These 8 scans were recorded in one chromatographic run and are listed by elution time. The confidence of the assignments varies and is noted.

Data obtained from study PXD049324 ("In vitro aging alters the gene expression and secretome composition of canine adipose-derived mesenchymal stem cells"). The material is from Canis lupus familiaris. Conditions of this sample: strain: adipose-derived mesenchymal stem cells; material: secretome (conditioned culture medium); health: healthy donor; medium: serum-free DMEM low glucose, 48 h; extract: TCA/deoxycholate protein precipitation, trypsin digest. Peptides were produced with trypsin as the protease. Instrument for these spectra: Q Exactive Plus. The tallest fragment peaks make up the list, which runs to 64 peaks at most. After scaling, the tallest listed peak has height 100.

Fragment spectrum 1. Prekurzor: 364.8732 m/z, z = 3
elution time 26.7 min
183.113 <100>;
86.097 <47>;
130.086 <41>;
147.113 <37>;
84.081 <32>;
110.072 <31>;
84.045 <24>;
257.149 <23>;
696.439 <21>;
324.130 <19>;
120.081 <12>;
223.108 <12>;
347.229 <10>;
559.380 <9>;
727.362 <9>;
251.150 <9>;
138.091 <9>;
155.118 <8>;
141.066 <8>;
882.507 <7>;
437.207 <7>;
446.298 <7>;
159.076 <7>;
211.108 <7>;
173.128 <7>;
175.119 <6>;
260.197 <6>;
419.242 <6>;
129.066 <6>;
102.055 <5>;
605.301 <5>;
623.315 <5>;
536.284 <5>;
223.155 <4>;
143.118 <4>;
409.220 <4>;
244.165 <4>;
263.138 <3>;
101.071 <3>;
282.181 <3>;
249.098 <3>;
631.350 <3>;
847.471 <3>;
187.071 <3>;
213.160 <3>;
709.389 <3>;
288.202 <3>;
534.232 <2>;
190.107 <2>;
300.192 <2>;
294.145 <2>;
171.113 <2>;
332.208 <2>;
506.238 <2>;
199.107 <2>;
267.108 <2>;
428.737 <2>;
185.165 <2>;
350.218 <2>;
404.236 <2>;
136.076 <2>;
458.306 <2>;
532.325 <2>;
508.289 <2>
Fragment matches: 147.113 = y1; 138.091 = y2^2; 404.236 = b3; 631.350 = b5; 409.220 = b6^2; 130.086 = y1-NH3; 84.045 = imm. Q-NH3; 84.081 = imm. K-NH3; 86.097 = imm. L/I; 101.071 = imm. Q
Call: M[+15.9949]KKLNWQK selected as M+1
Match probability: 0.45
Alternative assignments: nothing close

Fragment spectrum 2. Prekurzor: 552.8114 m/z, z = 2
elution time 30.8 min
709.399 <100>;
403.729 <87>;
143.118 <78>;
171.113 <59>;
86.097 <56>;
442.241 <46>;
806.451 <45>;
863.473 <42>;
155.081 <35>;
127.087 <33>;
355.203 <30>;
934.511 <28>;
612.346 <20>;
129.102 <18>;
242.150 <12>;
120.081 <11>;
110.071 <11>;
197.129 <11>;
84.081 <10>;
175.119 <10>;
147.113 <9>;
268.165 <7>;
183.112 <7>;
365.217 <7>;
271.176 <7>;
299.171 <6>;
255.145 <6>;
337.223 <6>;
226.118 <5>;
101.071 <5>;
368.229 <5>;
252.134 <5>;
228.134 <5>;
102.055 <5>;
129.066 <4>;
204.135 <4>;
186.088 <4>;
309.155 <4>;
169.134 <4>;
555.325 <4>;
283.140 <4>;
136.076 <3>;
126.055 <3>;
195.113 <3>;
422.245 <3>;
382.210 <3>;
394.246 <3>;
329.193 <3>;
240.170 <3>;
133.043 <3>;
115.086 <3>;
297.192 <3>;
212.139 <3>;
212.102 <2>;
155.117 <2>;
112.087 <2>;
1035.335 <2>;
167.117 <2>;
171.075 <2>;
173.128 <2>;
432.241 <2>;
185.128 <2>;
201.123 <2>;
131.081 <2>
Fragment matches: 175.119 = y1; 329.193 = y3; 442.241 = y4; 555.325 = y5; 612.346 = y6; 709.399 = y7; 355.203 = y7^2; 806.451 = y8; 403.729 = y8^2; 863.473 = y9; 432.241 = y9^2; 934.511 = y10; 171.113 = b2; 242.150 = b3; 299.171 = b4; 255.145 = y2-NH3; 143.118 = a2; 271.176 = a4; 101.071 = internal AG-CO; 127.087 = internal GP-CO; 129.066 = internal AG; 155.081 = internal GP; 167.117 = internal PP-CO; 171.075 = internal P[+15.9949]G; 185.128 = internal LA; 195.113 = internal PP; 226.118 = internal AGP; 252.134 = internal GPP; 268.165 = internal PGI; 309.155 = internal GPPG; 365.217 = internal PPGI; 86.097 = imm. L/I; 112.087 = imm. R-NH3
Call: GLAGPPGIP[+15.9949]GPR
Match probability: 0.75
Alternative assignments: nothing close

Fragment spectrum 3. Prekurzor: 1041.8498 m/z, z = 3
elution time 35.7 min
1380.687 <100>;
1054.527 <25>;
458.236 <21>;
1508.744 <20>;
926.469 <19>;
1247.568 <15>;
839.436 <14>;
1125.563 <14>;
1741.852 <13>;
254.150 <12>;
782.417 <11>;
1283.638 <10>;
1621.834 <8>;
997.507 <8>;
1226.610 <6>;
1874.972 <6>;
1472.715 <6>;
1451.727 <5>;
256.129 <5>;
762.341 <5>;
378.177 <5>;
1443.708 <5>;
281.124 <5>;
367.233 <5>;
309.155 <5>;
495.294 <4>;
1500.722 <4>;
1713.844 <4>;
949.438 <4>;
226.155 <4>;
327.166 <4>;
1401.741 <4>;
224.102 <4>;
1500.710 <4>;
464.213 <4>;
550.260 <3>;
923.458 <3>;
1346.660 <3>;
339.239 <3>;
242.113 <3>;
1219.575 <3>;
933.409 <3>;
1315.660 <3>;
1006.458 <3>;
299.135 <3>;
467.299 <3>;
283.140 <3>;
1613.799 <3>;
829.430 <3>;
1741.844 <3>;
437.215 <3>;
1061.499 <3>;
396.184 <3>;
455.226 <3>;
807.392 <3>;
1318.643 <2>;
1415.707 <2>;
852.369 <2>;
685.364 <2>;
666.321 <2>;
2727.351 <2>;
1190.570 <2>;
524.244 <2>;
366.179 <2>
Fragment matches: 458.236 = y4; 685.364 = y7; 782.417 = y8; 839.436 = y9; 926.469 = y10; 997.507 = y11; 1054.527 = y12; 1125.563 = y13; 1226.610 = y14; 1283.638 = y15; 1380.687 = y16; 1451.727 = y17; 1508.744 = y18; 1621.834 = y19; 1874.972 = y22; 242.113 = b3; 299.135 = b4; 396.184 = b5; 550.260 = b7; 762.341 = b9; 933.409 = b11; 1061.499 = b12; 1247.568 = b14; 1500.710 = b17; 1613.799 = b18; 807.392 = b18^2; 1741.852 = b20; 455.226 = y10-NH3^2; 224.102 = b3-H2O; 281.124 = b4-H2O; 378.177 = b5-H2O; 1219.575 = a14; 1472.715 = a17; 254.150 = internal PGV; 256.129 = internal PGT; 283.140 = internal GAPG; 309.155 = internal GPPG; 327.166 = internal APGT; 367.233 = internal PGVL; 464.213 = internal PPGPD; 495.294 = internal PGVLGA
Call: GPSGPPGPDGNKGEPGVLGAPGTAGASGPGGLPGER selected as M+2
Match probability: 0.99
Alternative assignments: nothing close
Formula: C132H209N41O47 | Backbone bonds with an ion: 22 of 35

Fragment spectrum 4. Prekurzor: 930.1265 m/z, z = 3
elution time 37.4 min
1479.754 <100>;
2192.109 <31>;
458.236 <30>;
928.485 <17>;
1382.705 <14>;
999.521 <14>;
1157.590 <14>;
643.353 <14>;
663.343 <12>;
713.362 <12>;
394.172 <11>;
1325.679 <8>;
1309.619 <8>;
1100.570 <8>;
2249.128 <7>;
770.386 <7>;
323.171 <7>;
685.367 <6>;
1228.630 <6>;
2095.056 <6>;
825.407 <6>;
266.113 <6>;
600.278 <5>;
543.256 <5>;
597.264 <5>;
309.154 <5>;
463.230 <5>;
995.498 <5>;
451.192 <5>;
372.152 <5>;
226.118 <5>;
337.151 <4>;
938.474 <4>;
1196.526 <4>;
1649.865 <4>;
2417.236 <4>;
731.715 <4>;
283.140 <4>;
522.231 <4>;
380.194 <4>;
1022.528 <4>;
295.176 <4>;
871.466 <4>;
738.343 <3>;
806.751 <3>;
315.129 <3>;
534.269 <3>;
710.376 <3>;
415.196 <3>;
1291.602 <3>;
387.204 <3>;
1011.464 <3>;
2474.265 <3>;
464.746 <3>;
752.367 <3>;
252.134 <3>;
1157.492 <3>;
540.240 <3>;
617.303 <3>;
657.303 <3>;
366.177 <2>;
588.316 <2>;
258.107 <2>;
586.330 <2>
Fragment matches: 458.236 = y4; 586.330 = y5; 643.353 = y6; 871.466 = y8; 928.485 = y9; 464.746 = y9^2; 999.521 = y10; 1100.570 = y11; 1157.590 = y12; 1228.630 = y13; 1325.679 = y14; 663.343 = y14^2; 1382.705 = y15; 1479.754 = y16; 1649.865 = y18; 2095.056 = y22; 2192.109 = y23; 2249.128 = y24; 2417.236 = y26; 2474.265 = y27; 315.129 = b3; 372.152 = b4; 540.240 = b6; 597.264 = b7; 1196.526 = b13; 1309.619 = b14; 451.192 = b5-H2O; 522.231 = b6-H2O; 1291.602 = b14-H2O; 226.118 = internal GPA; 252.134 = internal PGP; 258.107 = internal EQ; 283.140 = internal QGP; 323.171 = internal PAGP; 380.194 = internal PGPAG; 415.196 = internal PP[+15.9949]GF; 543.256 = internal PP[+15.9949]GFQ; 600.278 = internal PP[+15.9949]GFQG
Call: GEQGPAGPP[+15.9949]GFQGLPGPAGTAGEVGKPGER
Match probability: 0.70
Alternative assignments: nothing close

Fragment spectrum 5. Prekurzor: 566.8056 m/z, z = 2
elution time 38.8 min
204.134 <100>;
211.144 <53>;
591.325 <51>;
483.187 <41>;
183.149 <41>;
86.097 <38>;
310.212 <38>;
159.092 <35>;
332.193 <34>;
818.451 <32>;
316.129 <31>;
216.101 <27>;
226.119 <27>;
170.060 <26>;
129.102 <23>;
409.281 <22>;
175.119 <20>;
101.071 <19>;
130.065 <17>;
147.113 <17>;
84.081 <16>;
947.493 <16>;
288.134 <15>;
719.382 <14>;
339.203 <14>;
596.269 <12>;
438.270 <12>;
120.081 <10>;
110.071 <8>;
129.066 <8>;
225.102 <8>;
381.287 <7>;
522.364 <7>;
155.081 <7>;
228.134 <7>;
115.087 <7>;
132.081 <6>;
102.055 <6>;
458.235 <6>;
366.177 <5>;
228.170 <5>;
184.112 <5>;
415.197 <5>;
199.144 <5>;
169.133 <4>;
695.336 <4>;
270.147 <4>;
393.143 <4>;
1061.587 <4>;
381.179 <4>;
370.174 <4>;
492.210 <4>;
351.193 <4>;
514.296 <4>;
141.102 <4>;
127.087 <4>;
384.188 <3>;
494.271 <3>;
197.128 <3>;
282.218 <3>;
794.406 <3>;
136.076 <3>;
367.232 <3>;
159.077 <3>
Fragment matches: 147.113 = y1; 204.134 = y2; 332.193 = y3; 483.187 = y4; 596.269 = y5; 695.336 = y6; 794.406 = y7; 129.066 = b2; 226.119 = b3; 339.203 = b4; 438.270 = b5; 129.102 = y1-H2O; 101.071 = a2; 310.212 = internal PLV; 393.143 = internal IC[+47.9847]Q; 409.281 = internal PLVV; 492.210 = internal VIC[+47.9847]Q; 522.364 = internal PLVVI; 84.081 = imm. K-NH3; 86.097 = imm. L/I
Call: GAPLVVIC[+47.9847]QGK
Match probability: 0.90
Alternative assignments: nothing close
Formula: C48H85N13O16S | Precursor error: +0.8 ppm | Backbone bonds with an ion: 9 of 10

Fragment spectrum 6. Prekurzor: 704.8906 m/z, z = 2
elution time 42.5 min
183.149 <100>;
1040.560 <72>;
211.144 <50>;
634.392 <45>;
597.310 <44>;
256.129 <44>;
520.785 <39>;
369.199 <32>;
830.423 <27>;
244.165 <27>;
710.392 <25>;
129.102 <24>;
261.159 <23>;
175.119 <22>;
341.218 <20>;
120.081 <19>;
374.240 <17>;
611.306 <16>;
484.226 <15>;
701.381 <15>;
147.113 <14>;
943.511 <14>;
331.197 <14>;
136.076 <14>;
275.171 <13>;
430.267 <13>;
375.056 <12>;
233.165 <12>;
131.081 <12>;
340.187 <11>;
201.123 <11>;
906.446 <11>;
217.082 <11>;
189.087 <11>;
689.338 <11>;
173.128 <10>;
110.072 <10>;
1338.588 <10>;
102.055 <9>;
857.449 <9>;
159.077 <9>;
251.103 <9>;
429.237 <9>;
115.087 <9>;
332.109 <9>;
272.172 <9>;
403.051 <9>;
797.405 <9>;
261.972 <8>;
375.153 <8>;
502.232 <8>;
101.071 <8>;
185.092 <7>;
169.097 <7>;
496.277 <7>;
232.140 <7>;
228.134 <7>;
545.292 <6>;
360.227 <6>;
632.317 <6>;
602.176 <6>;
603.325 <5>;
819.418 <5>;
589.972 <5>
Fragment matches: 147.113 = y1; 244.165 = y2; 331.197 = y3; 430.267 = y4; 545.292 = y5; 701.381 = y7; 830.423 = y8; 943.511 = y9; 1040.560 = y10; 520.785 = y10^2; 159.077 = b2; 256.129 = b3; 129.102 = y1-H2O; 131.081 = a2; 228.134 = a3; 340.187 = internal PLE; 496.277 = internal PLEGV; 611.306 = internal PLEGVD; 102.055 = imm. E
Call: SAPLPLEGVDVSPK
Match probability: 0.99
Alternative assignments: nothing close
Formula: C63H105N15O21 | Precursor error: +4.0 ppm | Backbone bonds with an ion: 11 of 13

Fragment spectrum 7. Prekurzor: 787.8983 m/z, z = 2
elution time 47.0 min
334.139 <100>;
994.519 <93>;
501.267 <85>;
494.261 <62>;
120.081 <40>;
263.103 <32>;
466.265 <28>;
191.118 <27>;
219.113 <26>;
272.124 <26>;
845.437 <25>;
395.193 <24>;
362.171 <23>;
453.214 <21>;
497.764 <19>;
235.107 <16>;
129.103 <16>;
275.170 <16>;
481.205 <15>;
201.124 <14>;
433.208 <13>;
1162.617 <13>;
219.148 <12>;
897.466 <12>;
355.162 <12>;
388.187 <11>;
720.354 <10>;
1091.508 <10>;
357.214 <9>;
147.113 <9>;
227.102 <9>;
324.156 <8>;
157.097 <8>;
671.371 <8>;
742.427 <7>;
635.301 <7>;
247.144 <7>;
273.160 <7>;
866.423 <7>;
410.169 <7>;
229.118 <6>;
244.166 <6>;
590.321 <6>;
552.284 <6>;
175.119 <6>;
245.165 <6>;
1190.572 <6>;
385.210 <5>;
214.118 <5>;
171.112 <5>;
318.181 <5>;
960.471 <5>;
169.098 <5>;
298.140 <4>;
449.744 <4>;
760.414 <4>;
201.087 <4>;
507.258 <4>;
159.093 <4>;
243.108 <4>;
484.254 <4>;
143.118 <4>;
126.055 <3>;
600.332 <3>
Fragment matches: 147.113 = y1; 275.170 = y2; 501.267 = y4; 600.332 = y5; 671.371 = y6; 897.466 = y8; 994.519 = y9; 497.764 = y9^2; 219.113 = b2; 334.139 = b3; 481.205 = b4; 129.103 = y1-H2O; 191.118 = a2; 453.214 = a4; 143.118 = internal AV-CO; 171.112 = internal AV; 201.087 = internal EA; 219.148 = internal FV-CO; 227.102 = internal PE; 235.107 = internal FD-CO; 247.144 = internal FV; 263.103 = internal FD; 298.140 = internal PEA; 324.156 = internal PPE; 355.162 = internal PEQ; 362.171 = internal DFV; 395.193 = internal PPEA; 410.169 = internal FDF; 494.261 = internal PPEAV; 120.081 = imm. F
Call: AFDFVPPEAVPEQK selected as M+1
Match probability: 0.99
Alternative assignments: nothing close
Formula: C74H108N16O22 | Backbone bonds with an ion: 10 of 13

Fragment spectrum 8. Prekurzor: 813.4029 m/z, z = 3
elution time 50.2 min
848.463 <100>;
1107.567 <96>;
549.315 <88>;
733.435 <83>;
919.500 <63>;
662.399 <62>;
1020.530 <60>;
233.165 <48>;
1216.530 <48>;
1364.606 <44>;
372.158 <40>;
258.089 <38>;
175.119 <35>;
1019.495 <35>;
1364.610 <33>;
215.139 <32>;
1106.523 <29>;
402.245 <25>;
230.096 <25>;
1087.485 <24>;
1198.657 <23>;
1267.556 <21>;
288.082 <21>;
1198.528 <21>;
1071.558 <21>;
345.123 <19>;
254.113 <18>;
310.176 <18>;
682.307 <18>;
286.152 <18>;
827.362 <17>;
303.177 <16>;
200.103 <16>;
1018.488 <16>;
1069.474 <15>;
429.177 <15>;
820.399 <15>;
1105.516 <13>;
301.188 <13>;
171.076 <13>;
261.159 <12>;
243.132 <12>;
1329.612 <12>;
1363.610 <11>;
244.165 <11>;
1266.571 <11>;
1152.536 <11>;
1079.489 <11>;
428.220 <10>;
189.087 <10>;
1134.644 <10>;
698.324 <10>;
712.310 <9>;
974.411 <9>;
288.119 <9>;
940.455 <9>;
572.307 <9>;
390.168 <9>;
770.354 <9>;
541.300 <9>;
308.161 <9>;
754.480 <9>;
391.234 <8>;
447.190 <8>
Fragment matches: 175.119 = y1; 303.177 = y2; 402.245 = y3; 549.315 = y4; 662.399 = y5; 733.435 = y6; 848.463 = y7; 919.500 = y8; 243.132 = b2; 390.168 = b3; 447.190 = b4; 1087.485 = b9; 1216.530 = b10; 1329.612 = b11; 286.152 = y2-NH3; 372.158 = b3-H2O; 429.177 = b4-H2O; 712.310 = b6-H2O; 1069.474 = b9-H2O; 1152.536 = b10-CH4SO; 1198.528 = b10-H2O; 215.139 = a2; 171.076 = internal ST-H2O; 189.087 = internal ST; 233.165 = internal IF-CO; 261.159 = internal IF; 288.119 = internal TAD
Call: ELM[+15.9949]GPWNKDEISTADAIFVQR selected as M+2
Match probability: 0.99
Alternative assignments: nothing close
Formula: C107H166N28O35S | Backbone bonds with an ion: 14 of 20